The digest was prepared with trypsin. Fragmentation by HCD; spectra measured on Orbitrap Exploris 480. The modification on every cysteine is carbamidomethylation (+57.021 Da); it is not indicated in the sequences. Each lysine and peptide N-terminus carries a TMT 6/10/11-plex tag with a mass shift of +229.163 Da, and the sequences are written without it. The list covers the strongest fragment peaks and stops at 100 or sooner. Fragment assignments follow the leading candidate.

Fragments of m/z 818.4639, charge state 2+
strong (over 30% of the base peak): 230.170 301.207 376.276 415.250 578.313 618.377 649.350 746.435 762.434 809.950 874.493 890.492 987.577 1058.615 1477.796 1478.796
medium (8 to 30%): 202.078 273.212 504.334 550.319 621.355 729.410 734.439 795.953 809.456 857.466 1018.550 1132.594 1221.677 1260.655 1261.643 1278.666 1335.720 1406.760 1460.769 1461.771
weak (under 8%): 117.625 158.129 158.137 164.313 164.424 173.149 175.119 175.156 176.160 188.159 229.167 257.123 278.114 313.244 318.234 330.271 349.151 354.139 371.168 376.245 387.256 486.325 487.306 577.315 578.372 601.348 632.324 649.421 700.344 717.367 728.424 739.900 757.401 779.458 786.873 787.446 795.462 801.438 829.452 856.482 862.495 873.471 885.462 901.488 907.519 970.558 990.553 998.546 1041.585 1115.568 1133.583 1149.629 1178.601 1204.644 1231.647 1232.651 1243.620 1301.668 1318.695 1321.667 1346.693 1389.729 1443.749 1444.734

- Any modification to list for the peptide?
  No modifications to list.

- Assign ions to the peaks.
  * 230.170 = cleaved tag
* 257.123 = internal-QQ
* 273.212 = a1
* 278.114 = internal-NY
* 301.207 = b1
* 349.151 = internal-NYA
* 371.168 = internal-QQN
* 376.276 = y1
* 387.256 = a2
* 415.250 = b2
* 486.325 = y2-H2O
* 487.306 = y2-NH3
* 504.334 = y2
* 550.319 = a3
* 578.313 = b3
* 601.348 = y3-NH3
* 618.377 = y3
* 621.355 = a4
* 632.324 = b4-NH3
* 649.350 = b4
* 728.424 = y4-H2O
* 729.410 = y4-NH3
* 734.439 = a5
* 746.435 = y4
* 762.434 = b5
* 809.456 = precursor-H2O++
* 809.950 = precursor-NH3++
* 857.466 = y5-NH3
* 862.495 = a6
* 873.471 = b6-NH3
* 874.493 = y5
* 890.492 = b6
* 970.558 = y6-NH3
* 987.577 = y6
* 990.553 = a7
* 1018.550 = b7
* 1041.585 = y7-NH3
* 1058.615 = y7
* 1115.568 = b8-NH3
* 1132.594 = b8
* 1204.644 = y8-NH3
* 1221.677 = y8
* 1232.651 = a9
* 1243.620 = b9-NH3
* 1260.655 = b9
* 1318.695 = y9-NH3
* 1335.720 = y9

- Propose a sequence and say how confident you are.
  ANYAIQQNQK
ID confidence: 0.99

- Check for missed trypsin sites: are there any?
  No missed cleavages.